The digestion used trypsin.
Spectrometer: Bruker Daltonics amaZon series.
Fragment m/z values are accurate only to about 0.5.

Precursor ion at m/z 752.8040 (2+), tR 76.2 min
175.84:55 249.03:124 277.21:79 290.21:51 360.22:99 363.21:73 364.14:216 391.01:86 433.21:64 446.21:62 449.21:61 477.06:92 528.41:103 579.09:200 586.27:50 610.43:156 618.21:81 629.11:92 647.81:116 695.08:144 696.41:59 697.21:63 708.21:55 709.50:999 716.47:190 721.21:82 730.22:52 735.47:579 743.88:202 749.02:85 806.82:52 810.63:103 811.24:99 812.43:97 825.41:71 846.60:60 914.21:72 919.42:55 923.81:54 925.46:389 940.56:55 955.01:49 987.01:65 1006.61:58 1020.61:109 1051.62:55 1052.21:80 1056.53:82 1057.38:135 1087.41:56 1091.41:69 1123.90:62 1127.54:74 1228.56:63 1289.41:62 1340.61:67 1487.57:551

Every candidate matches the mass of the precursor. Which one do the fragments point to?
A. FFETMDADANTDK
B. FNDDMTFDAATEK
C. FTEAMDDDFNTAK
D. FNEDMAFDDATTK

C, which is FTEAMDDDFNTAK. Match counts for b and y ions: 2 for A, 2 for B, 10 for C and 2 for D.

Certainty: 99%
Fragment ions: 249.03 b2, 360.22 b3-H2O, 433.21 y4, 449.21 b4, 629.11 y11²⁺, 695.08 b6 or y6, 743.88 p-H2O²⁺, 810.63 y7, 925.46 y8, 1056.53 y9, 1127.54 y10